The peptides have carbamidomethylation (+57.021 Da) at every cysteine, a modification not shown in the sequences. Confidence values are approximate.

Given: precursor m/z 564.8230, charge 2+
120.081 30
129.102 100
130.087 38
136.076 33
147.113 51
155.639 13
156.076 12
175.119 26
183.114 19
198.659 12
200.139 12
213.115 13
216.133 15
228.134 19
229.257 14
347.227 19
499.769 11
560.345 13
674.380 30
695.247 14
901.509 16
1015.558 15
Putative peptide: INNLNNVSIK (very strong)
Mods: none; Calculated monoisotopic mass: 1127.6299 Da; Precursor mass error: +1.4 ppm; Cleavages seen: 6 of 9; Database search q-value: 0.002
Fragment ions:
y1-H2O 129.102
y1 147.113
y1-NH3 130.087
y6 674.380
y3 347.227
b2 228.134
y8 901.509
y9 1015.558
y5 560.345
a2 200.139
y9-NH3++ 499.769

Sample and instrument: Sample conditions: organism: Plasmodium falciparum. Proteins were subjected to digestion with trypsin. The fragmentation method was HCD.